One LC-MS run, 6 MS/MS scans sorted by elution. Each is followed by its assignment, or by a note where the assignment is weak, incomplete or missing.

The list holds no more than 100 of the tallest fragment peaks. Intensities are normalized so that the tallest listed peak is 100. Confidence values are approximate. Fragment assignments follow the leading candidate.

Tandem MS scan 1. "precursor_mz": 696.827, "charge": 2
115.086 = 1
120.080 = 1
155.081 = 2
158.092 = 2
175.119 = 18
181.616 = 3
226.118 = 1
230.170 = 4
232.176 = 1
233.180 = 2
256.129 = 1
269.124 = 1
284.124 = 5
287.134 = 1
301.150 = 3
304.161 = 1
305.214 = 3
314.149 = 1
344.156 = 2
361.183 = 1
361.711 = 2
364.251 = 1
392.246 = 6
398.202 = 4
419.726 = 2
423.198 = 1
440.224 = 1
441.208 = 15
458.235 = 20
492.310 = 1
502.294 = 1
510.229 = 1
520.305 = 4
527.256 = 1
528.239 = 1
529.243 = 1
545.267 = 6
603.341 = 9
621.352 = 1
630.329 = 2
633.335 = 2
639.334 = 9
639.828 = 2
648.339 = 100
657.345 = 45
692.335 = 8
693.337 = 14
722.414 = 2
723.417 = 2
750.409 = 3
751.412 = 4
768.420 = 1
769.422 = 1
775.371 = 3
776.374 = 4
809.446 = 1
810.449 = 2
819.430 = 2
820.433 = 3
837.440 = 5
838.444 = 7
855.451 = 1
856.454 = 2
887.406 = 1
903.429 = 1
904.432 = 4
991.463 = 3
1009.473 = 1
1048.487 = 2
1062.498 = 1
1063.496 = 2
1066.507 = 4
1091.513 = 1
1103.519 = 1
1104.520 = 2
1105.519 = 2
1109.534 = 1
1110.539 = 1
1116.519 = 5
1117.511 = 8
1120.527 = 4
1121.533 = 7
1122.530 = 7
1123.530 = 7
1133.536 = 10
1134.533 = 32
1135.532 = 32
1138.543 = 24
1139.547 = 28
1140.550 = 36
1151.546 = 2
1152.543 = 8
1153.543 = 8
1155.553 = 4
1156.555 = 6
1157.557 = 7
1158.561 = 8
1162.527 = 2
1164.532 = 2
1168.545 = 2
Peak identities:
- y4, 458.235
- y1, 175.119
- y4-17, 441.208
- b3-98, 603.341
- y6, 692.335
- b1, 392.246
- y5, 545.267
- b5-98, 837.440
- b2, 520.305
- b4-98, 750.409
- y7-98, 775.371
- intact tag, 305.214
- y1-17, 158.092
- y3-17, 344.156
- a1, 364.251
- a2, 492.310
- y5-18, 527.256
- b2-18, 502.294
- y2, 304.161
- y4-18, 440.224
- F immonium, 120.080
- y5-17, 528.239
- y3, 361.183
- y8-98, 903.429
- y2-17, 287.134
Proposed peptides: {"(+304.21)-SQT(+79.97)FSPGER": "80%", "(+304.21)-SQTFS(+79.97)PGER": "15%"}
Localization is not certain.
From protein: Protein WWC2 (WWC2, Q6AWC2)

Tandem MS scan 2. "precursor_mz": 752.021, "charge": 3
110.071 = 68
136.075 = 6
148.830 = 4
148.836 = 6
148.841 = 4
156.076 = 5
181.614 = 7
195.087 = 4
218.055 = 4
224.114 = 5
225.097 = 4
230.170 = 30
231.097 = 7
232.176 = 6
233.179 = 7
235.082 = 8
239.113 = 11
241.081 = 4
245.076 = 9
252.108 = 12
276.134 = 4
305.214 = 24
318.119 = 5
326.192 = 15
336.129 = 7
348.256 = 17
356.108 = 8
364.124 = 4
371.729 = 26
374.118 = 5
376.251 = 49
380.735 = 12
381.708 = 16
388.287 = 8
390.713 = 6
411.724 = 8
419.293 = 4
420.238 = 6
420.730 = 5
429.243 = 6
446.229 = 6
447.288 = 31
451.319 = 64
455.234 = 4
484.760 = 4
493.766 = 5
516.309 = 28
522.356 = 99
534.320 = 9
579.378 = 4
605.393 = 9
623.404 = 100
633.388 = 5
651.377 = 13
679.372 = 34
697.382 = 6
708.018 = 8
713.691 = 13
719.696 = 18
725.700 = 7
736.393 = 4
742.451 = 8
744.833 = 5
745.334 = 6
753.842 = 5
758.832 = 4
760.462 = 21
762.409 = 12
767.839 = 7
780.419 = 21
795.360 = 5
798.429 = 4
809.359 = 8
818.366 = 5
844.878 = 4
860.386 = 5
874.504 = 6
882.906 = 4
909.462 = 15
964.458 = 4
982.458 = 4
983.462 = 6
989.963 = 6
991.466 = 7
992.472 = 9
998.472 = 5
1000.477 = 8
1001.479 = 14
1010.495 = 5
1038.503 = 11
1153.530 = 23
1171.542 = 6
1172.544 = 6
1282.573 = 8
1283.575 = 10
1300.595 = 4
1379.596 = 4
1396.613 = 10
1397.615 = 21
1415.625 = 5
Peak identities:
- y3, 623.404
- y2, 522.356
- H immonium, 110.071
- y1, 451.319
- b1, 376.251
- b4-18, 679.372
- b2, 447.288
- b3-18, 516.309
- y4-18^2, 371.729
- intact tag, 305.214
- b8-98, 1153.530
- b5-98, 780.419
- y4, 760.462
- a1, 348.256
- b6-98, 909.462
- int NH, 252.108
- y4^2, 380.735
- b7-98, 1038.503
- int HT, 239.113
- b10-98, 1396.613
- b9-98 M+1, 1283.575
- int ED, 245.076
- y3-18, 605.393
- b3, 534.320
- int EED-18, 356.108
- y4-18, 742.451
- b9-98, 1282.573
- Y immonium, 136.075
- y5-17^2, 429.243
- b4, 697.382
- y5, 874.504
- int NH-28, 224.114
- y6-17^2, 493.766
- b5-18, 860.386
- int EED, 374.118
- a2, 419.293
Proposed peptides: {"(+304.21)-AASYT(+79.97)EEDENHTAK(+304.21)": "90%", "(+304.21)-AAS(+79.97)YTEEDENHTAK(+304.21)": "10%"}
Localization is not certain.
Calculated mass: 2253.0448 Da
Bonds covered: 9 of 13
From protein: Desmoglein-2 (DSG2, Q14126)

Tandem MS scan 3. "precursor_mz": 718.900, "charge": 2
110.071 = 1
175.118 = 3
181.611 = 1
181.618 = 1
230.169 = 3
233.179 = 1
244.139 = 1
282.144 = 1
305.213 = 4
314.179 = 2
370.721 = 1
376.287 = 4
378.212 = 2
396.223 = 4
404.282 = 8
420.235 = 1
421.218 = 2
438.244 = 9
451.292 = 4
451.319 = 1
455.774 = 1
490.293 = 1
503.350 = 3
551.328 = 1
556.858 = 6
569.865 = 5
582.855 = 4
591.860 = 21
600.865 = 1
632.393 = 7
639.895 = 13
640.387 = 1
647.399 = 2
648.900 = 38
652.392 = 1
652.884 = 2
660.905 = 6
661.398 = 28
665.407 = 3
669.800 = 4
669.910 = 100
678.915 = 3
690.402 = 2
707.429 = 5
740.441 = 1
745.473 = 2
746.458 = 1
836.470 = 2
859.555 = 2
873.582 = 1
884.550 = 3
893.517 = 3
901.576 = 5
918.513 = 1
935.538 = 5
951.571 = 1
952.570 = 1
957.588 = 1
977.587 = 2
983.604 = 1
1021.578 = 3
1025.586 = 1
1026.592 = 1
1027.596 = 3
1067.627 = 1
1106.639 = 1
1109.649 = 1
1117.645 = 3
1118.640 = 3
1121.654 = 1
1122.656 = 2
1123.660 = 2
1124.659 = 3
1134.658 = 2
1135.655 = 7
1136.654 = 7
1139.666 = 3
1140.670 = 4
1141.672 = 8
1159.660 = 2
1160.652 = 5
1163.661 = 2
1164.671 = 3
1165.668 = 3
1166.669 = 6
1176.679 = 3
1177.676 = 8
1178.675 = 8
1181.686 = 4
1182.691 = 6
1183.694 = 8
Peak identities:
- p-98^2, 669.910
- y4-98, 438.244
- b1, 404.282
- b3, 632.393
- y6-98, 707.429
- b5, 901.576
- y8-98, 935.538
- a1, 376.287
- b8-98^2, 582.855
- b5^2, 451.292
- intact tag, 305.213
- b2, 503.350
- b5-17, 884.550
- y1, 175.118
- y7-98, 836.470
- b4, 745.473
- a5, 873.582
- y2-98, 244.139
Proposed peptides: {"(+304.21)-VVELRPPS(+79.97)R": "99%"}
Calculated mass: 1435.7873 Da
Bonds covered: 6 of 8
From protein: PHD and RING finger domain-containing protein 1 (PHRF1, Q9P1Y6)

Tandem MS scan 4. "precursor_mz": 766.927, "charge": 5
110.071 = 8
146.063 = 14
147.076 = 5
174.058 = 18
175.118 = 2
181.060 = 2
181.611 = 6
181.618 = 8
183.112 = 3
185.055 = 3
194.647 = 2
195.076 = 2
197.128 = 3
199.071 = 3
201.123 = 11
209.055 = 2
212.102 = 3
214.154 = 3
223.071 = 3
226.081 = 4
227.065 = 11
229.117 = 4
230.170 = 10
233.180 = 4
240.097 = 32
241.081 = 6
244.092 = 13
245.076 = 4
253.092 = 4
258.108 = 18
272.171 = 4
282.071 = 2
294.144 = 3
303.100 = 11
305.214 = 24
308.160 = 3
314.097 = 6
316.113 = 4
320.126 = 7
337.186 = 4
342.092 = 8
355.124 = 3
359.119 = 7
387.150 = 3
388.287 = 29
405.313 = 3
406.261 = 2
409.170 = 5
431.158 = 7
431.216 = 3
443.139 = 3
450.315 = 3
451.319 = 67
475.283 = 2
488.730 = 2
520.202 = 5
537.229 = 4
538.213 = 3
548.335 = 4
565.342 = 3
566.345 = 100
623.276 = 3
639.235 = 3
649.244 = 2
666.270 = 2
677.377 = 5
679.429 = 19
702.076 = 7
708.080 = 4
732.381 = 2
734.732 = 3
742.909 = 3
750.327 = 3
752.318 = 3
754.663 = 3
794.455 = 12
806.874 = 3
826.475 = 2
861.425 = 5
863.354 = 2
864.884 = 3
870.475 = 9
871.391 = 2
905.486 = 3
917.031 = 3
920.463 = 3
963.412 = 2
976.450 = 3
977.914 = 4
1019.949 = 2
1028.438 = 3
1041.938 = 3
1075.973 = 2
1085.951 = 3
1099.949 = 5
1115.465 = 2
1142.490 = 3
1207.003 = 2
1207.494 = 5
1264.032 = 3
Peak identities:
- y2, 566.345
- y1, 451.319
- int GAE-18, 240.097
- intact tag, 305.214
- y3, 679.429
- int GAE, 258.108
- b1, 174.058
- a1, 146.063
- y4, 794.455
- b2, 303.100
- H immonium, 110.071
- int DQD, 359.119
- b3, 431.158
- int DK(+304.21)E, 677.377
- y2-18, 548.335
- int GAEE, 387.150
- y5-17, 905.486
Proposed peptides: {"(+42.01)-MEQLS(+79.97)DEEIDHGAEEDS(+79.97)DK(+304.21)EDQDLDK(+304.21)": "90%"}
Calculated mass: 3829.5935 Da
Bonds covered: 7 of 25
From protein: Ras-associated and pleckstrin homology domains-containing protein 1 (RAPH1, Q70E73)

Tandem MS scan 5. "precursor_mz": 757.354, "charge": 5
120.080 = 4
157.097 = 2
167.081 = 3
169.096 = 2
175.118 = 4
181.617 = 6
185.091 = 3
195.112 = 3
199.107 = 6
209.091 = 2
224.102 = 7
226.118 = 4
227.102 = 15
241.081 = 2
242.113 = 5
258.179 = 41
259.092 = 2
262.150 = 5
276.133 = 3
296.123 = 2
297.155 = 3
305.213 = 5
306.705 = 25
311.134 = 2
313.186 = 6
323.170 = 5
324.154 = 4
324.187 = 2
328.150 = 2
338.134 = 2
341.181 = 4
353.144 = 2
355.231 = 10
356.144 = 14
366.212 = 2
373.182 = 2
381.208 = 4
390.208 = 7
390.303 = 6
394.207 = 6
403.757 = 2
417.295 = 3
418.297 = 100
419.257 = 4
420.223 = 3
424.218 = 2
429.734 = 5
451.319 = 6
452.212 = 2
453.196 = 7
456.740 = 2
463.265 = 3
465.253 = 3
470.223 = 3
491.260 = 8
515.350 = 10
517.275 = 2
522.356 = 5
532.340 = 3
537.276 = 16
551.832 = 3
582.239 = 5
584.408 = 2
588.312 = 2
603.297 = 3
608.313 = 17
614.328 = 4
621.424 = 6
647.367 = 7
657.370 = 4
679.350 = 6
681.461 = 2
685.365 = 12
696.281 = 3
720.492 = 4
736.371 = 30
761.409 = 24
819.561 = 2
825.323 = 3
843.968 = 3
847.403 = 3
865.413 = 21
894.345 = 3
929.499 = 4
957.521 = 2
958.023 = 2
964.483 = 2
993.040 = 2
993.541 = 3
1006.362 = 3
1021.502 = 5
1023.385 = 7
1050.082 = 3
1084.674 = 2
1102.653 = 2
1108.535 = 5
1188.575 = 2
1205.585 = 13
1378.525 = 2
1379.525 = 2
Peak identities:
- b1, 418.297
- y7, 736.371
- y8, 865.413
- y5, 608.313
- y4, 537.276
- int PE, 227.102
- int PEE, 356.144
- y12, 1205.585
- b2, 515.350
- int PPPQA, 491.260
- y3, 390.208
- int PPEE, 453.196
- int PSG-18, 224.102
- int PPQA, 394.207
- a1, 390.303
- y6, 679.350
- int PE-28, 199.107
- y2, 262.150
- y11, 1108.535
- int PSG, 242.113
- y10, 1021.502
- intact tag, 305.213
- int PPQ, 323.170
- int PPEEE, 582.239
- int PPE, 324.154
- y1, 175.118
- int PPPPPQ, 614.328
- int PQ, 226.118
- F immonium, 120.080
- int PSGV, 341.181
- int PPPQ, 420.223
- int PS, 185.091
- int PPEEEN, 696.281
- y12^2, 603.297
- int PSGVE, 470.223
- int PS-18, 167.081
- int PP, 195.112
- int PQA, 297.155
- int FQ, 276.133
- y8-18, 847.403
- int PEE-18, 338.134
- int GV, 157.097
- b8, 1102.653
- int AP, 169.096
- a3, 584.408
- int PPPPQA, 588.312
- y9, 964.483
- int EE, 259.092
- int PPPPQ, 517.275
- int PE-18, 209.091
- y3-17, 373.182
- int EE-18, 241.081
Proposed peptides: {"(+304.21)-LPPPPPQAPPEEENES(+79.97)EPEEPSGVEGAAFQSR": "90%"}
Calculated mass: 3781.7321 Da
Bonds covered: 15 of 31
From protein: Lysine-specific histone demethylase 1A (KDM1A, O60341)
Probable second peptide in the scan: (+304.21)-NIDNPALADIYTEHAHQVVVAK(+304.21), 4+, precursor 757.42. Ions: y1 451.319, y2 522.356, b2 532.340, y3 621.424, b3 647.367, y4 720.492, b4 761.409, y5 819.561, b6 929.499, y7 1084.674

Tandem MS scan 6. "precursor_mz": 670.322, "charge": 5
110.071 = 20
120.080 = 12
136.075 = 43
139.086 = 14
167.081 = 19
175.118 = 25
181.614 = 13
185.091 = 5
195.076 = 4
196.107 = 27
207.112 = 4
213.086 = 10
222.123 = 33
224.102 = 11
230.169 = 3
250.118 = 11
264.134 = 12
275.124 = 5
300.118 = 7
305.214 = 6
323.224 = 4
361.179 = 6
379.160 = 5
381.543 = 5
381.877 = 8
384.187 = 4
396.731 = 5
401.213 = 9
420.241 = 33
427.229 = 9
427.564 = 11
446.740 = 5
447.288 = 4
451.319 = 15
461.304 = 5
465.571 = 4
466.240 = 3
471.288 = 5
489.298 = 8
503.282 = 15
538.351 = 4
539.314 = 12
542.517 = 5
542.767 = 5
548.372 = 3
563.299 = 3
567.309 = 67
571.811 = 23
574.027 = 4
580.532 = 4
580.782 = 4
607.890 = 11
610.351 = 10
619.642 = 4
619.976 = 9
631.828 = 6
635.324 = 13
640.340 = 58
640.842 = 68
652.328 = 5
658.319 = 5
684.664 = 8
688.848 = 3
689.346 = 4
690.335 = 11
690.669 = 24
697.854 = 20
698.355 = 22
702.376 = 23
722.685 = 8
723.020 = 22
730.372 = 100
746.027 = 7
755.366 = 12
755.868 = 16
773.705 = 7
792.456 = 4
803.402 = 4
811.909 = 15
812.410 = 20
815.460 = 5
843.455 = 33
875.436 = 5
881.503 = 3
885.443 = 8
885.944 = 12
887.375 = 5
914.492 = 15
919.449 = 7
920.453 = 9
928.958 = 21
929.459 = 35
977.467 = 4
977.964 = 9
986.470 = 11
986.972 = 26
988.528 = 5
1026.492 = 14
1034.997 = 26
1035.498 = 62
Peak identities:
- b3, 730.372
- y10^2 M+1, 640.842
- b2, 567.309
- y17^2 M+1, 1035.498
- y10^2, 640.340
- Y immonium, 136.075
- y15^2 M+1, 929.459
- b1, 420.241
- b4, 843.455
- y16^2 M+1, 986.972
- y17^2, 1034.997
- y1, 175.118
- y17^3 M+1, 690.669
- y9^2, 571.811
- a3, 702.376
- y11^2 M+1, 698.355
- y15^2, 928.958
- H immonium, 110.071
- y13^2 M+1, 812.410
- y11^2, 697.854
- y12^2 M+1, 755.868
- y13^2, 811.909
- y8^2, 503.282
- b5, 914.492
- y17-17^2, 1026.492
- y5, 635.324
- F immonium, 120.080
- y12^2, 755.366
- y14^2 M+1, 885.944
- a2, 539.314
- y16^2, 986.470
- y10^3 M+1, 427.564
- y17^3, 690.335
- int PD, 213.086
- y10^3, 427.229
- y3, 401.213
- y15-17^2, 920.453
- y16-17^2, 977.964
- y18^3, 722.685
- y14^2, 885.443
- int PDS, 300.118
- intact tag, 305.214
- y10-17^2, 631.828
- int PD-28, 185.091
- y9^3, 381.543
- y8-17, 988.528
- int HH, 275.124
- y7^2, 446.740
- a4, 815.460
- y16-18^2, 977.467
- y3-17, 384.187
- y11^3, 465.571
- y13-17^2, 803.402
- y15^3, 619.642
- y11-17^2, 689.346
- y9-17^2, 563.299
- y11-18^2, 688.848
Proposed peptides: {"(+304.21)-DFYLATS(+79.97)PPDSFLDDHHLTRPHPER": "85%", "(+304.21)-DFYLAT(+79.97)SPPDSFLDDHHLTRPHPER": "10%"}
Localization is not certain.
Calculated mass: 3346.5733 Da
Bonds covered: 20 of 24
From protein: 5'-AMP-activated protein kinase catalytic subunit alpha-1 (PRKAA1, Q13131)

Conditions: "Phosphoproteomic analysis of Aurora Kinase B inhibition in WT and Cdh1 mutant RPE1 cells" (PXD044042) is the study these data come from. The origin of the sample is Homo sapiens. Sample conditions: strain: RPE1; material: cells; tmt mix: wild type and Cdh1 mutant, barasertib and untreated. Digested with trypsin. Acquired on Orbitrap Eclipse with HCD.